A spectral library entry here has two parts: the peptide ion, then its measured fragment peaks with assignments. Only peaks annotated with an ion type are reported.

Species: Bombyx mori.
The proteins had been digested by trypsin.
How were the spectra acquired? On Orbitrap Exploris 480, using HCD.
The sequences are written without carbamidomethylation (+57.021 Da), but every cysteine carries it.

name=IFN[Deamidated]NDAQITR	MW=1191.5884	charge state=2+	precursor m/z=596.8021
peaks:
175.119 24 <y1>
233.165 56 <a2>
235.107 6 <internal FN[Deamidated]-CO>
261.160 12 <b2>
263.103 7 <internal FN[Deamidated]>
276.167 12 <y2>
389.251 11 <y3>
517.311 12 <y4>
588.347 40 <y5>
703.375 16 <y6>
817.417 41 <y7>
915.421 11 <y8-NH3>
932.444 100 <y8>
1062.494 6 <y9-NH3>
1079.512 43 <y9>
Confidence in the match: firm, 98%

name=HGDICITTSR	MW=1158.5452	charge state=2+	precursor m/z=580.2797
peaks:
158.092 11 <y1-NH3>
167.093 22 <a2>
175.119 73 <y1>
195.088 100 <b2>
245.123 11 <y2-NH3>
292.103 23 <b3-H2O>
310.115 59 <b3>
395.202 14 <a4>
423.200 16 <b4>
464.246 20 <y4>
577.329 11 <y5>
737.361 29 <y6>
850.455 20 <y7>
1005.470 11 <y9-NH3>
1022.496 30 <y9>
Confidence in the match: firm, 99%